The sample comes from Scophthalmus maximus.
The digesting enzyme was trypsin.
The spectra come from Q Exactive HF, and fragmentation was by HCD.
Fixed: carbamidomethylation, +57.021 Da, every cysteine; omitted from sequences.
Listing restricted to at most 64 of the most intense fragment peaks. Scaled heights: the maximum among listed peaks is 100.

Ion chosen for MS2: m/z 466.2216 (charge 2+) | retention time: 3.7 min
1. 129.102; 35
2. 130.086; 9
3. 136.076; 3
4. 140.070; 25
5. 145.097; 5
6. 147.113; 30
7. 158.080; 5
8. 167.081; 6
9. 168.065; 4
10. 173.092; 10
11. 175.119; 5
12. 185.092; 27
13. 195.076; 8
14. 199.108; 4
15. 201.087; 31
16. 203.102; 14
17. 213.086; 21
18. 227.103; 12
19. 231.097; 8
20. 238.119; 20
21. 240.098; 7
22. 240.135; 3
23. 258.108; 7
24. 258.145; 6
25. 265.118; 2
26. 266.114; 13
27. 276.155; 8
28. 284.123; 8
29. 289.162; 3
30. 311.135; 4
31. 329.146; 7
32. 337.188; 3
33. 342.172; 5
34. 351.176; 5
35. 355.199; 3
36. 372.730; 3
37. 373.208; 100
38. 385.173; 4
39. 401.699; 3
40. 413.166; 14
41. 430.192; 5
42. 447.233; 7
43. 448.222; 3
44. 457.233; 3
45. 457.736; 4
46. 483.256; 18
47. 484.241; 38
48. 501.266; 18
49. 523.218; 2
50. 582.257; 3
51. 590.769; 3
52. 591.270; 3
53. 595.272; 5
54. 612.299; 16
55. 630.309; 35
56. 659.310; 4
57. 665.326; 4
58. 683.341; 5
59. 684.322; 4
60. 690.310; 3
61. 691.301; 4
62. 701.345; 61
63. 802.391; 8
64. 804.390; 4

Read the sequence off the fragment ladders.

A precursor at m/z 466.2216 with charge 2+ means a neutral mass of 930.429 Da.

y series (read from the C-terminus; start 19.018, water plus a proton):
y1 147.113: +128.095 = K
y2 276.155: +129.042 = E
y3 373.208: +97.053 = P
y4 501.266: +128.058 = Q
y5 630.309: +129.043 = E
y6 701.345: +71.036 = A
y7 802.391: +101.046 = T
From the last y ion up to MH+: 129.04 = E

The peptide assignment is ETAEQPEK, for which the calculated mass is 930.429 Da.

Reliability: 99%
Annotation: 129.102 y1-H2O, 130.086 y1-NH3, 145.097 TA-CO internal, 147.113 y1, 173.092 TA internal, 199.108 PE-CO internal, 201.087 AE internal, 203.102 a2, 213.086 b2-H2O, 227.103 PE internal, 231.097 b2, 240.098 EQ-H2O internal, 258.108 EQ internal, 258.145 y2-H2O, 276.155 y2, 284.123 b3-H2O, 311.135 AEQ-H2O internal, 329.146 AEQ internal, 342.172 y6-H2O(2+), 351.176 y6(2+), 355.199 y3-H2O, 373.208 y3, 401.699 y7(2+), 413.166 b4-H2O, 430.192 TAEQ internal, 483.256 y4-H2O, 484.241 y4-NH3, 501.266 y4, 612.299 y5-H2O, 630.309 y5, 683.341 y6-H2O, 684.322 y6-NH3, 701.345 y6, 802.391 y7